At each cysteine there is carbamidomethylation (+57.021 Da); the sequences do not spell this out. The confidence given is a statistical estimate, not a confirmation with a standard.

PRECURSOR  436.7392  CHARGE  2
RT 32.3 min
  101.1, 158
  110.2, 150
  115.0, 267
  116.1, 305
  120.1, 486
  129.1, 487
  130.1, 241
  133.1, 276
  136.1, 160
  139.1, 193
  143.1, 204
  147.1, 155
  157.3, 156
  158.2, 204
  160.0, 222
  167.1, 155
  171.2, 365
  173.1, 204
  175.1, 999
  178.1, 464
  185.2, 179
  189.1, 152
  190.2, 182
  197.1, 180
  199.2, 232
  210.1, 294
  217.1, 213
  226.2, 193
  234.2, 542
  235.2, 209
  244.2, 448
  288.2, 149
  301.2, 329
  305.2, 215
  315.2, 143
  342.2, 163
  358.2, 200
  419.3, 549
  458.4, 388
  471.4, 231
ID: QDARNLR (confidence 0.80); alternatively GWGTARPK (confidence 0.05)
Precursor neutral mass: 871.464 Da
Labelled peaks under the best match:
  101.1, 158 a(1)
  110.2, 150 none
  115.0, 267 none
  116.1, 305 none
  120.1, 486 none
  129.1, 487 none
  130.1, 241 none
  133.1, 276 none
  136.1, 160 none
  139.1, 193 none
  143.1, 204 none
  147.1, 155 none
  157.3, 156 y(1)-H2O
  158.2, 204 y(1)-NH3
  160.0, 222 none
  167.1, 155 none
  171.2, 365 none
  173.1, 204 none
  175.1, 999 y(1)
  178.1, 464 none
  185.2, 179 none
  189.1, 152 none
  190.2, 182 none
  197.1, 180 none
  199.2, 232 none
  210.1, 294 none
  217.1, 213 none
  226.2, 193 b(2)-H2O
  234.2, 542 none
  235.2, 209 none
  244.2, 448 b(2)
  288.2, 149 y(2)
  301.2, 329 none
  305.2, 215 none
  315.2, 143 b(3)
  342.2, 163 none
  358.2, 200 none
  419.3, 549 none
  458.4, 388 none
  471.4, 231 b(4)

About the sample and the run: The proteins underwent trypsin digestion. The fragments were produced by HCD. Fragments were measured at unit resolution, so match them within 0.5 m/z.